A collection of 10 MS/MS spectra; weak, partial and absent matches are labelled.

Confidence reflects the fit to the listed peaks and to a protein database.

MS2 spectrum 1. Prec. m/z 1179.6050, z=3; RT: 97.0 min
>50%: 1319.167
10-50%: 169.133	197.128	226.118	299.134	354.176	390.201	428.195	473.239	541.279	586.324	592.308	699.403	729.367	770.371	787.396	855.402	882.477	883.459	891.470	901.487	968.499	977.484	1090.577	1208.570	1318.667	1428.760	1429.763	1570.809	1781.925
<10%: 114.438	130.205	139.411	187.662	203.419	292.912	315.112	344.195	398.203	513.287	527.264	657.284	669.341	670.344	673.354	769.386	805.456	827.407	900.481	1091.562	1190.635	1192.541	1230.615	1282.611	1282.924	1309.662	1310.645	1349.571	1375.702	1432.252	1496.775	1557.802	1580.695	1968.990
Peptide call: NSPVFELLPC[Carbamidomethyl]GIIQ[Deamidated]GEPGAQPQLITFHPSFNK
Est. probability: 0.60
Competing matches: NSPVFELLPC[Carbamidomethyl]GIIQGEPGAQPQLITFHPSFNK picked at isotope +1 (confidence 0.10)
Measured neutral mass: 3535.793 Da
Explained peaks (best match): internal PV-CO at 169.133 | internal PV at 197.128 | internal QP at 226.118 | b3 at 299.134 | internal PC[Carbamidomethyl]G at 315.112 | internal PVF at 344.195 | internal QPQ at 354.176 | internal FEL at 390.201 | b4 at 398.203 | internal LPC[Carbamidomethyl]G at 428.195 | internal PVFE at 473.239 | b5-H2O at 527.264 | internal PC[Carbamidomethyl]GII at 541.279 | internal PVFEL at 586.324 | y5 at 592.308 | b6-NH3 at 657.284 | internal PVFELL at 699.403 | y6 at 729.367 | b7-H2O at 769.386 | b7-NH3 at 770.371 | b7 at 787.396 | b8-H2O at 882.477 | b8-NH3 at 883.459 | y16++ at 891.470 | b8 at 900.481 | y8 at 977.484 | y9 at 1090.577 | b12-H2O at 1309.662 | b12-NH3 at 1310.645 | y24++ at 1319.167 | y25++ at 1375.702 | y12 at 1428.760 | y12 iso1 at 1429.763 | y26++ at 1432.252 | y27++ at 1496.775 | y16 at 1781.925

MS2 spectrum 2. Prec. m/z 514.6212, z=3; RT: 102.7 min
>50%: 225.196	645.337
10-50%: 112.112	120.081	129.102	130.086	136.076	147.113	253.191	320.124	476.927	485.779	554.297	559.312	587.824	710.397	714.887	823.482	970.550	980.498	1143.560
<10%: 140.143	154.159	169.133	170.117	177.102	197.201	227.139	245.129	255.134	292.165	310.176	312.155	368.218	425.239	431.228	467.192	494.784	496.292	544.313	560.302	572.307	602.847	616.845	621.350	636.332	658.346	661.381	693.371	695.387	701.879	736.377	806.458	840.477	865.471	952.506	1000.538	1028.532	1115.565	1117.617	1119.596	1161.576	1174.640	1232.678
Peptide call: [Delta:H(2)C(2)]-LLDGFFIRPFYK
Est. probability: 0.80
Measured neutral mass: 1540.842 Da
Explained peaks: a1 at 112.112 | F immonium at 120.081 | y1-H2O at 129.102 | y1-NH3 at 130.086 | Y immonium at 136.076 | y1 at 147.113 | a2 at 225.196 | internal PF at 245.129 | b2 at 253.191 | y2-H2O at 292.165 | y2 at 310.176 | internal DGF at 320.124 | b3 at 368.218 | b4 at 425.239 | internal DGFF at 467.192 | y7++ at 485.779 | b8++ at 494.784 | a5 at 544.313 | y4 at 554.297 | y8++ at 559.312 | b5 at 572.307 | y9++ at 587.824 | b10++ at 616.845 | y10-H2O++ at 636.332 | y10++ at 645.337 | y5-NH3 at 693.371 | y11++ at 701.879 | y5 at 710.397 | y6-NH3 at 806.458 | y6 at 823.482 | y7 at 970.550 | y8 at 1117.617 | y9 at 1174.640 | b10 at 1232.678

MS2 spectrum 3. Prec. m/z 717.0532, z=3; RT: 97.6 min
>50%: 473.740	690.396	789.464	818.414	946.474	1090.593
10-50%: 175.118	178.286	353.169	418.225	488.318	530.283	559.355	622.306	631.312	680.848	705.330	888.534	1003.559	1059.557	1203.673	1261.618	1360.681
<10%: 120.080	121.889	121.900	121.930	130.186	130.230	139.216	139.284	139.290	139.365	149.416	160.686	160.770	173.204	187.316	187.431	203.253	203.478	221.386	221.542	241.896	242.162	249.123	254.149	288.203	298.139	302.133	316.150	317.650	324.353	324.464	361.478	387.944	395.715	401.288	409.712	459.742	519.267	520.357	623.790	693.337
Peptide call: [Delta:H(2)C(2)]-VQHQDALQISDVVMASLLR
Est. probability: 0.70
Measured neutral mass: 2148.138 Da
Explained peaks: y1 at 175.118 | b2 at 254.149 | y2 at 288.203 | internal ISD-H2O at 298.139 | internal SDV at 302.133 | internal ISD at 316.150 | b5++ at 317.650 | b6++ at 353.169 | y3 at 401.288 | b7++ at 409.712 | b8++ at 473.740 | y4 at 488.318 | b4 at 519.267 | b9++ at 530.283 | y5 at 559.355 | b11-H2O++ at 622.306 | b11++ at 631.312 | b12++ at 680.848 | y6 at 690.396 | b6 at 705.330 | y7 at 789.464 | b7 at 818.414 | y8 at 888.534 | b8 at 946.474 | y9 at 1003.559 | b9 at 1059.557 | y10 at 1090.593 | y11 at 1203.673 | b11 at 1261.618 | b12 at 1360.681

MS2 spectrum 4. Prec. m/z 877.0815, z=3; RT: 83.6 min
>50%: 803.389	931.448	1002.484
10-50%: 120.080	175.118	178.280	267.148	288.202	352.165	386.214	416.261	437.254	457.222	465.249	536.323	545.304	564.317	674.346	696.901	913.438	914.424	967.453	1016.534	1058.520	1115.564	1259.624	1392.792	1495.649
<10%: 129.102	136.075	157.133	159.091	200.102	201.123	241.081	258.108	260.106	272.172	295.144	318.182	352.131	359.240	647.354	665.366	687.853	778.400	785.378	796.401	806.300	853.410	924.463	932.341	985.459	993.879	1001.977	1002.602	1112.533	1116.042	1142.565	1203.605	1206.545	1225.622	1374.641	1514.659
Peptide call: FFGLVTMQTNDDGSLAQEEEGALR picked at isotope +1
Est. probability: 0.98
Theoretical neutral mass: 2627.2173 Da | Protein's organism: Homo sapiens | Measured neutral mass: 2628.223 Da (M+1 peak)
Explained peaks: F immonium at 120.080 | y1 at 175.118 | internal AQ at 200.102 | internal VT at 201.123 | internal QE at 258.108 | internal MQ at 260.106 | a2 at 267.148 | y2 at 288.202 | b2 at 295.144 | internal FGL at 318.182 | b3 at 352.165 | y3 at 359.240 | y4 at 416.261 | a4 at 437.254 | y8-H2O++ at 457.222 | b4 at 465.249 | a5 at 536.323 | y5 at 545.304 | b5 at 564.317 | b6-H2O at 647.354 | b6 at 665.366 | y6 at 674.346 | b7-H2O at 778.400 | y7-H2O at 785.378 | b7 at 796.401 | y7 at 803.389 | y8-H2O at 913.438 | y8-NH3 at 914.424 | b8 at 924.463 | y8 at 931.448 | y9-NH3 at 985.459 | y9 at 1002.484 | y10 at 1115.564 | y12 at 1259.624 | y13 at 1374.641 | b14-H2O at 1495.649

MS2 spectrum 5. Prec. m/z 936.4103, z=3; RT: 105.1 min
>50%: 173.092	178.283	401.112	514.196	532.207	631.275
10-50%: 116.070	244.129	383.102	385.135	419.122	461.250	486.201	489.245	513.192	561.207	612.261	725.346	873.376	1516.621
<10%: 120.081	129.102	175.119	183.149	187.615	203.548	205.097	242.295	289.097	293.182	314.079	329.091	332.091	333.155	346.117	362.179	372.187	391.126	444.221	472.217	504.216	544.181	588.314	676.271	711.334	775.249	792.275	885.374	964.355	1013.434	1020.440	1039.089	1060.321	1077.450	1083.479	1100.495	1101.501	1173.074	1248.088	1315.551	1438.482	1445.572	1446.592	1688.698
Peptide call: C[Pyro-carbamidomethyl]STSLVGQGFVPDGDQVLC[Carbamidomethyl]QGC[Carbamidomethyl]SQAGP
Est. probability: 0.70
Measured neutral mass: 2806.209 Da
Explained peaks: y1 at 116.070 | F immonium at 120.081 | y2 at 173.092 | internal GF at 205.097 | y3 at 244.129 | internal C[Carbamidomethyl]Q at 289.097 | b3-H2O at 314.079 | b3 at 332.091 | internal QGF at 333.155 | internal C[Carbamidomethyl]QG at 346.117 | y4 at 372.187 | internal PDGD at 385.135 | a4 at 391.126 | b4-H2O at 401.112 | b4 at 419.122 | internal PDGDQ at 513.192 | b5-H2O at 514.196 | b5 at 532.207 | internal PDGDQV at 612.261 | b6 at 631.275 | y7 at 676.271 | b9 at 873.376 | y9 at 964.355 | b10 at 1020.440 | y10 at 1077.450 | b11-H2O at 1101.501 | y16 at 1688.698

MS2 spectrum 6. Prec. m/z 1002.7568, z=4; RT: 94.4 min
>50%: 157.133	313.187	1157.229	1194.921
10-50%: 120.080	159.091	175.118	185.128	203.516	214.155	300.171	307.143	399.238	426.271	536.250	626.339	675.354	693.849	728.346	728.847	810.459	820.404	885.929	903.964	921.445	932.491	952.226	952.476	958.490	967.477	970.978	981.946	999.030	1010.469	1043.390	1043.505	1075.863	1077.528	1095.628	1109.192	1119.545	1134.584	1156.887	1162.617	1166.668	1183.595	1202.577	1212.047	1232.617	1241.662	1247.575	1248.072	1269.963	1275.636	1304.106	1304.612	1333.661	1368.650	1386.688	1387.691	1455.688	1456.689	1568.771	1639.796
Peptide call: AIQILN[Deamidated]EGASSEKGDLNLNVVAMALSGYTDEKNSLWR
Est. probability: 0.55
Competing matches: AIQILNEGASSEKGDLNLNVVAMALSGYTDEKNSLWR picked at isotope +1 (confidence 0.20); AIQILNEGASSEKGDLN[Deamidated]LNVVAMALSGYTDEKNSLWR (confidence 0.05)
Protein's organism: Homo sapiens | Measured neutral mass: 4006.998 Da
Explained peaks (best match): a2 at 157.133 | W immonium at 159.091 | y1 at 175.118 | b2 at 185.128 | internal LW at 300.171 | b3 at 313.187 | b4 at 426.271 | y5 at 675.354 | y12++ at 728.346 | y12++ iso1 at 728.847 | y14++ at 820.404 | y15++ at 885.929 | y16++ at 921.445 | y7 at 932.491 | y17++ at 970.978 | y30+++ at 1075.863 | y19++ at 1077.528 | y32+++ at 1157.229 | y33+++ at 1194.921 | y34+++ at 1232.617 | y24++ at 1333.661 | y11 at 1368.650 | y12 at 1455.688 | y12 iso1 at 1456.689 | y13 at 1568.771 | y14 at 1639.796

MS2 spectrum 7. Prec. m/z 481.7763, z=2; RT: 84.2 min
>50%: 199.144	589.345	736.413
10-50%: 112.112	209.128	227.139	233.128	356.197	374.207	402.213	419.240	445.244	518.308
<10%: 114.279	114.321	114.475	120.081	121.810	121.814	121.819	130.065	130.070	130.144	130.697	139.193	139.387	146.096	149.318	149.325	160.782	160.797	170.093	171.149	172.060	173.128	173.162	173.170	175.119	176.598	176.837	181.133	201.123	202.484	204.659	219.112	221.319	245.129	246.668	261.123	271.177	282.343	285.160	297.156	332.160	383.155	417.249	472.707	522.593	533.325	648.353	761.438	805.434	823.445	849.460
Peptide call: [Delta:H(2)C(2)]-LSFAVPFR
Est. probability: 0.90
Theoretical neutral mass: 961.5385 Da | Protein's organism: Homo sapiens | Measured neutral mass: 961.538 Da
Explained peaks: a1 at 112.112 | F immonium at 120.081 | y1 at 175.119 | a2 at 199.144 | b2-H2O at 209.128 | internal FA at 219.112 | b2 at 227.139 | internal PF at 245.129 | b3-H2O at 356.197 | b3 at 374.207 | y3-NH3 at 402.213 | a4 at 417.249 | y3 at 419.240 | b4 at 445.244 | y4 at 518.308 | y5 at 589.345 | y6 at 736.413 | y7-H2O at 805.434 | y7 at 823.445

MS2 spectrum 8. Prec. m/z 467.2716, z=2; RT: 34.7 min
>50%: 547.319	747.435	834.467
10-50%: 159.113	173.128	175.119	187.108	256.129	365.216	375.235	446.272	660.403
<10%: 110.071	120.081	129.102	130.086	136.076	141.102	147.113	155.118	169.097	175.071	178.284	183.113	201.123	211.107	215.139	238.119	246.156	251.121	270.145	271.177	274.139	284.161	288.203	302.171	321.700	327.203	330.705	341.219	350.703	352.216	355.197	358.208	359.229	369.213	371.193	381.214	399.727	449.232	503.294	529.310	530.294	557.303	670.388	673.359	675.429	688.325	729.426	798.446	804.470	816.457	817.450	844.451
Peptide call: VSSITASLR
Est. probability: 0.99
Theoretical neutral mass: 932.5291 Da | Measured neutral mass: 932.529 Da
Explained peaks: a2 at 159.113 | b2-H2O at 169.097 | internal SI-CO at 173.128 | internal SS at 175.071 | y1 at 175.119 | internal SI-H2O at 183.113 | b2 at 187.108 | internal SI at 201.123 | internal IT at 215.139 | b3-H2O at 256.129 | y2-NH3 at 271.177 | b3 at 274.139 | internal SIT-H2O at 284.161 | y2 at 288.203 | internal SIT at 302.171 | y6-H2O++ at 321.700 | y6++ at 330.705 | y3-NH3 at 358.208 | y7-H2O++ at 365.216 | b4-H2O at 369.213 | y3 at 375.235 | y4 at 446.272 | y5-H2O at 529.310 | y5-NH3 at 530.294 | y5 at 547.319 | y6 at 660.403 | y7-H2O at 729.426 | y7 at 747.435 | y8-H2O at 816.457 | y8 at 834.467

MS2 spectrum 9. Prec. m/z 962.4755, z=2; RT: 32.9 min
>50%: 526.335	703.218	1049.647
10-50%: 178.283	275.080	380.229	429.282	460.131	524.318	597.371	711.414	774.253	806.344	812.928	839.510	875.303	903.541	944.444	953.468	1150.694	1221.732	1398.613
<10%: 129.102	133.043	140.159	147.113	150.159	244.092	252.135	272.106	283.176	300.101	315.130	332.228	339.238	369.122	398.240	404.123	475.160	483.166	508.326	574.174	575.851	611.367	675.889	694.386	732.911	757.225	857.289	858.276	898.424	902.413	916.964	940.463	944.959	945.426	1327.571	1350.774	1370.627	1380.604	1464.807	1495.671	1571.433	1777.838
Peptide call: C[Pyro-carbamidomethyl]GVC[Carbamidomethyl]NEATPIKNAPPGKK
Est. probability: 0.70
Measured neutral mass: 1922.936 Da
Explained peaks: y1-H2O at 129.102 | C(cam) immonium at 133.043 | y1 at 147.113 | internal NE at 244.092 | internal PPG at 252.135 | a3 at 272.106 | internal C[Carbamidomethyl]N at 275.080 | internal PGK at 283.176 | b3 at 300.101 | internal NEA at 315.130 | y3 at 332.228 | internal PIK at 339.238 | internal PPGK at 380.229 | internal C[Carbamidomethyl]NE at 404.123 | y4 at 429.282 | b4 at 460.131 | internal C[Carbamidomethyl]NEA at 475.160 | internal PIKNA at 524.318 | y5 at 526.335 | b5 at 574.174 | y11++ at 575.851 | y6 at 597.371 | y12++ at 611.367 | y13++ at 675.889 | y7-NH3 at 694.386 | b6 at 703.218 | y7 at 711.414 | y14++ at 732.911 | b7-NH3 at 757.225 | b7 at 774.253 | y15++ at 812.928 | y8 at 839.510 | b8-H2O at 857.289 | b8-NH3 at 858.276 | b8 at 875.303 | p-H2O++ at 953.468 | y10 at 1049.647 | y11 at 1150.694 | y12 at 1221.732 | b12 at 1327.571 | y13 at 1350.774 | a13 at 1370.627 | b13-H2O at 1380.604 | b13 at 1398.613 | y14 at 1464.807 | b14 at 1495.671 | b17 at 1777.838

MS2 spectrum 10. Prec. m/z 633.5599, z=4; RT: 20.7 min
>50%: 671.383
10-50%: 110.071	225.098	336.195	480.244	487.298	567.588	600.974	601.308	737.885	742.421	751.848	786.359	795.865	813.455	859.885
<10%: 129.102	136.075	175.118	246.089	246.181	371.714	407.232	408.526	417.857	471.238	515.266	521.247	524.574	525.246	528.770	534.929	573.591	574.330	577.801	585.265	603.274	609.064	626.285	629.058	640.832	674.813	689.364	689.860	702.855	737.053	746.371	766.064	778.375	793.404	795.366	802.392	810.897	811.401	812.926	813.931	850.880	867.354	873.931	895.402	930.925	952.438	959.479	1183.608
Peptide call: HSAAAAGRAPS[Phospho]PPPPGSEAAPSPSKR
Est. probability: 0.95
Theoretical neutral mass: 2530.2078 Da | Protein's organism: Homo sapiens | Measured neutral mass: 2530.210 Da
Explained peaks: H immonium at 110.071 | y1 at 175.118 | b2 at 225.098 | y6++ at 336.195 | y7++ at 371.714 | y8++ at 407.232 | b13+++ at 417.857 | b11-H3PO4++ at 480.244 | y4 at 487.298 | y10++ at 515.266 | b12-H3PO4++ at 528.770 | b18+++ at 573.591 | y5 at 574.330 | p-H3PO4++++ at 609.064 | b13++ at 626.285 | p-H2O++++ at 629.058 | y13++ at 640.832 | y6 at 671.383 | b14++ at 674.813 | y14++ at 689.364 | y14++ iso1 at 689.860 | b16-H3PO4++ at 702.855 | y15++ at 737.885 | y7 at 742.421 | b17-H3PO4++ at 746.371 | b16++ at 751.848 | b9 at 793.404 | b17++ at 795.366 | b17++ iso1 at 795.865 | b18-H3PO4++ at 810.897 | b18-H3PO4++ iso1 at 811.401 | y8 at 813.455 | b18-H2O++ at 850.880 | b18++ at 859.885 | b19++ at 895.402 | b20++ at 930.925 | b11-H3PO4 at 959.479 | y12 at 1183.608

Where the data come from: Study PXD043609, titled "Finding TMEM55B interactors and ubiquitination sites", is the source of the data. The sample analysed here came from Homo sapiens. The study asks how the lysosomal protein TMEM55B coordinates cellular responses to oxidative stress. GFP-tagged TMEM55B (wild type or the PPXY-motif mutant P66A) was immunoprecipitated from U2OS cells treated with or without sodium arsenite, and the interactors and ubiquitination sites of TMEM55B were identified by mass spectrometry. Sample details: strain: U2OS; material: cells; genotype: overexpression of TMEM55B-GFP; extract: GFP immunoprecipitation, gel bands. Protein digestion was performed with trypsin. The mass spectrometer used was Orbitrap Fusion Lumos, with HCD as the fragmentation method.